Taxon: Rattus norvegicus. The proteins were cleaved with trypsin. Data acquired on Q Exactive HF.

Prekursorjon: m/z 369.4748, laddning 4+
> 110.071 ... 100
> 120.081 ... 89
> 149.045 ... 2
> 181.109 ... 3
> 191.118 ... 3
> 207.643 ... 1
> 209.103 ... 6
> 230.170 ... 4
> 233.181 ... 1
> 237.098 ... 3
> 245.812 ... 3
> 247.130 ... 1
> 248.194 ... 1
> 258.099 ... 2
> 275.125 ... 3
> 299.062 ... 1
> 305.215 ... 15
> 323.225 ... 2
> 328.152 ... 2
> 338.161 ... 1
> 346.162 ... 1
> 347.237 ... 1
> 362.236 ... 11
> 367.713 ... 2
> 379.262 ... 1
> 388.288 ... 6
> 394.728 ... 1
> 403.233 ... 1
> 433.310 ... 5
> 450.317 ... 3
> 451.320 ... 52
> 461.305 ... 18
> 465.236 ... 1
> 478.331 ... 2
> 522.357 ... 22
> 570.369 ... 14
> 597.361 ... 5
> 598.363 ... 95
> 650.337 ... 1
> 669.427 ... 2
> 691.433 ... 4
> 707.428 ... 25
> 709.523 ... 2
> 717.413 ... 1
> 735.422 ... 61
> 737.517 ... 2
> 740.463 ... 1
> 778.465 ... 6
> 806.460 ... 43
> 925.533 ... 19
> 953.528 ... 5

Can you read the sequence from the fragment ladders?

The precursor has m/z 369.4748 and charge 4+, which gives a neutral mass of 1473.870 Da.

y ladder (C-terminus first), start = water + proton (19.018):
y1 451.320: +432.302 = K(+304.21)
y2 522.357: +71.037 = A
y3 669.427: +147.070 = F
y4 740.463: +71.036 = A
Between the last y ion and the whole peptide (MH+): 734.41 = an unresolved gap

b series, N-terminal end first, starting from the mass of a proton (1.007):
b1 362.236: +361.229 = G with the terminal +304.21
b2 461.305: +99.069 = V
b3 598.363: +137.058 = H
b4 735.422: +137.059 = H
b5 806.460: +71.038 = A
b6 953.528: +147.068 = F
Last b ion to MH+ minus water: 503.34 = a mass that would fit A + K(+304.21)

The match is the peptide [+304.2071]-GVHHAFAK[+304.2071]. Its calculated mass is 1473.870 Da.

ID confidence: 0.99
Identified fragments: 110.071 = Imm-H; 598.363 = b3; 120.081 = Imm-F; 735.422 = b4; 451.320 = y1; 806.460 = b5; 707.428 = a4; 522.357 = y2; 925.533 = a6; 461.305 = b2; 305.215 = intact tag; 570.369 = a3; 362.236 = b1; 209.103 = internal HA; 778.465 = a5; 433.310 = a2; 953.528 = b6; 181.109 = internal HA-CO; 275.125 = internal HH; 245.812 = b4 3+; 669.427 = y3; 247.130 = internal HH-CO; 717.413 = b4-H2O; 740.463 = y4; 394.728 = b5-H2O 2+; 346.162 = internal HHA